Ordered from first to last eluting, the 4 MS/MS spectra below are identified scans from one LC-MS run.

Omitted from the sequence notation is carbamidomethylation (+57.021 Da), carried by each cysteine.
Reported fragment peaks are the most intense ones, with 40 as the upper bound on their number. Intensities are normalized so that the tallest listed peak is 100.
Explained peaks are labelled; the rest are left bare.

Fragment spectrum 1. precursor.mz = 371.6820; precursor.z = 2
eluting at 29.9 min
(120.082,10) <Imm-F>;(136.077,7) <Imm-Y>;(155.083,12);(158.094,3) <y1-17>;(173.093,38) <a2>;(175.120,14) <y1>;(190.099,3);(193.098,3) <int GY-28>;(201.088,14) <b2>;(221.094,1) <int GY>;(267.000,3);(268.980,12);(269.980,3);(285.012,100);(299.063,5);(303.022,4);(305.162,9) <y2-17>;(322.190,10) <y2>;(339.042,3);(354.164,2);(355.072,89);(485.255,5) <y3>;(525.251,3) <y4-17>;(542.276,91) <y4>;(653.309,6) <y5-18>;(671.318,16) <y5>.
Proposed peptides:
1. AEGYFR [0.99]
Mods: none
Residues whose order the peaks leave open: none

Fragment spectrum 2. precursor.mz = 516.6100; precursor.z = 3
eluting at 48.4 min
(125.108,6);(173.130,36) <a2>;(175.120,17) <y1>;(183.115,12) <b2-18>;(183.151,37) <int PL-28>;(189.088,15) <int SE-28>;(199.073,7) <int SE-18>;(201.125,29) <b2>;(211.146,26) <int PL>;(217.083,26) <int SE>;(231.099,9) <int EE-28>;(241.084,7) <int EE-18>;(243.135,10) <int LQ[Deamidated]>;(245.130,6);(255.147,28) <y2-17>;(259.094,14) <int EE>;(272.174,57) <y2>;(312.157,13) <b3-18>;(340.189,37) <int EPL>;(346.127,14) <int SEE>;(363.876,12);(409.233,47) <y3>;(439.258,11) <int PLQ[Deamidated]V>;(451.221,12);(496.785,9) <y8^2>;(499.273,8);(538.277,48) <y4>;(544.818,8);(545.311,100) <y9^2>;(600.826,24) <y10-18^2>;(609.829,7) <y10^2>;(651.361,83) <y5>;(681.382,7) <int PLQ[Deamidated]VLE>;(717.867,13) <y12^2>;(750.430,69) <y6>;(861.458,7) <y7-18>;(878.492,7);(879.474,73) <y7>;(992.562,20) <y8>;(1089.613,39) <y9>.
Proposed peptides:
1. LSEEPLQ[Deamidated]VLEHPR [0.99]
Mods: deamidation on Q7
Organism: Homo sapiens
Residues whose order the peaks leave open: none

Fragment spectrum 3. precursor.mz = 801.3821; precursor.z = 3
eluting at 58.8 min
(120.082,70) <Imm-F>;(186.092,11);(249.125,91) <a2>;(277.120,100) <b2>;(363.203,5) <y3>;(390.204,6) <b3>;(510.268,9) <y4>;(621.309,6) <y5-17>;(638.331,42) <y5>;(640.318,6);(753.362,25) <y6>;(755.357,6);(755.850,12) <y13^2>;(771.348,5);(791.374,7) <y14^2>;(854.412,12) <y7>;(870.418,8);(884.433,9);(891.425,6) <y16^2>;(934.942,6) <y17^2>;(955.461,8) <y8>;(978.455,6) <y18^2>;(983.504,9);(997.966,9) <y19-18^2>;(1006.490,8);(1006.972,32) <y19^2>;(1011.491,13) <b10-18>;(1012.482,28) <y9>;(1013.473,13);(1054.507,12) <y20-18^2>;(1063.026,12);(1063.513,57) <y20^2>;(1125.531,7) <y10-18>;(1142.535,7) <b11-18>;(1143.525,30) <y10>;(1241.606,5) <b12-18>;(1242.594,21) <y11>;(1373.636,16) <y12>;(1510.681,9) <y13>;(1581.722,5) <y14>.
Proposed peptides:
1. FELGSSSIAHMVMGTTN[Deamidated]QFSTR [0.98]
Mods: deamidation on N17
Organism: Homo sapiens
Residues whose order the peaks leave open: F1-E2, S7-I8, S20-R22

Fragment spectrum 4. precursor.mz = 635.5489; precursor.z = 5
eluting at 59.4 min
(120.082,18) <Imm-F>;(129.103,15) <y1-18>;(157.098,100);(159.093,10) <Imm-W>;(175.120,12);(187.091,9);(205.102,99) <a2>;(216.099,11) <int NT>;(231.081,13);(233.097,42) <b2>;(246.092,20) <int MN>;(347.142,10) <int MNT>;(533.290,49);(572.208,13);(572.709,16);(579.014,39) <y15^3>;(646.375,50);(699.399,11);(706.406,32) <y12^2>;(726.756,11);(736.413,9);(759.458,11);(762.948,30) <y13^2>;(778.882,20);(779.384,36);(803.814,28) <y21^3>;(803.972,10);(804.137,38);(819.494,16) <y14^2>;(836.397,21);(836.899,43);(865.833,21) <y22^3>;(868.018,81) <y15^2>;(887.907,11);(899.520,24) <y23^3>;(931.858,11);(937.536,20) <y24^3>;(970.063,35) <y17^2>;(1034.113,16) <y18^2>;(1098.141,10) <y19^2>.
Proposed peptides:
1. TMMNTWTLQKGFPLITITVRGRNVHMK [0.90]
Mods: none
Organism: Homo sapiens
Residues whose order the peaks leave open: T1-M2, T7-L8, G11-F12, T16-K27

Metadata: The specimen is from Homo sapiens. The digesting enzyme was trypsin. Fragmented using HCD.